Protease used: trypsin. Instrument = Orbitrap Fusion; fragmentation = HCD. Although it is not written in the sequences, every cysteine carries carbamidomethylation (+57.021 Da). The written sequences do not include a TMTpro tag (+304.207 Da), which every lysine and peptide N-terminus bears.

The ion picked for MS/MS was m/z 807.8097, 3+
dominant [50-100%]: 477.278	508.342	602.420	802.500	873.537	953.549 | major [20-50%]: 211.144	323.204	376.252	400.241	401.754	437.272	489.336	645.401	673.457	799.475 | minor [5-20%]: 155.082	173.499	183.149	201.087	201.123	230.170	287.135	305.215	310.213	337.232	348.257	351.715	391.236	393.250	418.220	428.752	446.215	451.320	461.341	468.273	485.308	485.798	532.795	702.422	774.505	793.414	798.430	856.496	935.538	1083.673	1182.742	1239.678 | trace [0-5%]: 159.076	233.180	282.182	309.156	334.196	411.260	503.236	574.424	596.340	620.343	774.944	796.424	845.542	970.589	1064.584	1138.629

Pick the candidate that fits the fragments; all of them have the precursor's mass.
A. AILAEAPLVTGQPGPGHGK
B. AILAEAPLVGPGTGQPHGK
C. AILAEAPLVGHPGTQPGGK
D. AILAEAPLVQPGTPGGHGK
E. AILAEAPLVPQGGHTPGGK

A

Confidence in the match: 0.99
Annotated peaks: {"451.320": "y1 +K", "508.342": "y2 +G", "645.401": "y3 +H", "323.204": "y3^2", "702.422": "y4 +G", "351.715": "y4^2", "799.475": "y5 +P", "400.241": "y5^2", "856.496": "y6 +G", "428.752": "y6^2", "953.549": "y7 +P", "477.278": "y7^2", "1138.629": "y9 +GQ", "1239.678": "y10 +T", "620.343": "y10^2", "774.944": "y13^2 +PLV", "376.252": "b1 +A", "489.336": "b2 +I", "602.420": "b3 +L", "673.457": "b4 +A", "802.500": "b5 +E", "873.537": "b6 +A", "970.589": "b7 +P", "1083.673": "b8 +L", "1182.742": "b9 +V", "1064.584": "y8-17", "532.795": "y8-17^2", "348.257": "a1", "461.341": "a2", "574.424": "a3", "774.505": "a5", "845.542": "a6", "155.082": "internal PG", "159.076": "internal TG", "183.149": "internal PL-28", "201.087": "internal AE", "201.123": "internal VT", "211.144": "internal PL", "282.182": "internal APL", "287.135": "internal TGQ", "309.156": "internal PGPG", "310.213": "internal PLV", "411.260": "internal PLVT", "446.215": "internal PGPGH", "503.236": "internal PGPGHG", "596.340": "internal PLVTGQ", "305.215": "cleaved tag"}